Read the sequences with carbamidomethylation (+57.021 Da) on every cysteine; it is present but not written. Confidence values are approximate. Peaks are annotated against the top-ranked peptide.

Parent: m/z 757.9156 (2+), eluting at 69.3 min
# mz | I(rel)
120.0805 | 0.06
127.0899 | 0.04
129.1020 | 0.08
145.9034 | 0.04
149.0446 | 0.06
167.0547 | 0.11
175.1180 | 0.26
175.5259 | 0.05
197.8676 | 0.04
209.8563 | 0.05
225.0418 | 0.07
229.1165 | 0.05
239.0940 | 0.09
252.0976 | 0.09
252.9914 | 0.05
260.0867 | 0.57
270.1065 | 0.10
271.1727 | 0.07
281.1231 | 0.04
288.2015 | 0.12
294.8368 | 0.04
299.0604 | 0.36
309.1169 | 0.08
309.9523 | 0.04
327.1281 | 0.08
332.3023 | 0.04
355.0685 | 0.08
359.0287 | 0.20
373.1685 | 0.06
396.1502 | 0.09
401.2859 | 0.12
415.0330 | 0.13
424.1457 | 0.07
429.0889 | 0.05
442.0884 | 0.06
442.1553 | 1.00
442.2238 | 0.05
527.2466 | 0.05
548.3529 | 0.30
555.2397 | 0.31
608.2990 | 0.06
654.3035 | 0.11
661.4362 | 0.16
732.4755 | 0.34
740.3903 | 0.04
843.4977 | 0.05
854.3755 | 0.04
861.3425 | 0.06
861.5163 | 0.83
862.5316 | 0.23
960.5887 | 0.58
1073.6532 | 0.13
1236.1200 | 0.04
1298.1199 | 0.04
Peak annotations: 175.1180 = y1 +R | 288.2015 = y2 +L | 401.2859 = y3 +L | 548.3529 = y4 +F | 661.4362 = y5 +I | 732.4755 = y6 +A | 861.5163 = y7 +E | 960.5887 = y8 +V | 1073.6532 = y9 +L | 270.1065 = b3 +(pyro)-QAS | 327.1281 = b4 +G | 442.1553 = b5 +D | 555.2397 = b6 +L | 654.3035 = b7 +V | 854.3755 = b9 +EA | 271.1727 = y2-NH3 | 843.4977 = y7-H2O | 252.0976 = b3-H2O | 309.1169 = b4-H2O | 424.1457 = b5-H2O | 527.2466 = a6 | 229.1165 = internal DL | 260.0867 = internal SGD | 373.1685 = internal SGDL | 120.0805 = F immonium
Possible sequences:
- (pyro)-QASGDLVEAIFLLR - high, 99%
Formula: C69H111N17O21
Calculated monoisotopic mass: 1513.8140 Da
Precursor mass error: +1.7 ppm
Share of listed intensity explained: 71%
Cleavages seen: 11 of 13
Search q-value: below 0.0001
Measured neutral mass: 1513.817 Da

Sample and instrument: The proteins were cleaved with trypsin. Run on Q Exactive, fragmented with HCD.